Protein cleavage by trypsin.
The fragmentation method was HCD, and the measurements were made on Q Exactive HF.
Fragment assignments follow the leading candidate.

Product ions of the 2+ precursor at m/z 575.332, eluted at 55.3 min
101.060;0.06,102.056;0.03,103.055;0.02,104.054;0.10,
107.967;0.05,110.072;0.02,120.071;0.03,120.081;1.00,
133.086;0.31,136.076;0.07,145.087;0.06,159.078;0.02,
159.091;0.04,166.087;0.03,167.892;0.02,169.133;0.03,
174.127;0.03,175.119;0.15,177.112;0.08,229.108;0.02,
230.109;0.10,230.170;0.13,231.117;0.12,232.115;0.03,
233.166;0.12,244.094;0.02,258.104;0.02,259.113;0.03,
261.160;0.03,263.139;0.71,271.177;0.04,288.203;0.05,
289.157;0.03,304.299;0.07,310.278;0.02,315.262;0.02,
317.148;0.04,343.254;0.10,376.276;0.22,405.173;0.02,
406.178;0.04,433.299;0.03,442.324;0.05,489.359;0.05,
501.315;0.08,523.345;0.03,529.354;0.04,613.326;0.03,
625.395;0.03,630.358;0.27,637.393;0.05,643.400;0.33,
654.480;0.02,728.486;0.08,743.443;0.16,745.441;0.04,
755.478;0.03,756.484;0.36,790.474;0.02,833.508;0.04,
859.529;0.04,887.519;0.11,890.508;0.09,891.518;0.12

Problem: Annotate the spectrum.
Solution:
166.087	y1
263.139	y2
343.254	b1
442.324	b2
529.354	b3
643.400	b4
756.484	b5
887.519	b6
625.395	b4-H2O
315.262	a1
728.486	a5
859.529	a6
104.054	imm(M)
120.081	imm(F)
230.170	intact tag

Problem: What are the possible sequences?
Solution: [+229.1629]-LVSNLMPF
Conf.: 0.99

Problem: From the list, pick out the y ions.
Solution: y1 and y2.

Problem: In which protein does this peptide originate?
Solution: SWI/SNF-related matrix-associated actin-dependent regulator of chromatin subfamily A-like protein 1 (Smarcal1, B4F769), residues 389 to 396.

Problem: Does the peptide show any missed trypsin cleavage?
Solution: The peptide contains none.

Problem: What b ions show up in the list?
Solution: b1, b2, b3, b4, b5 and b6.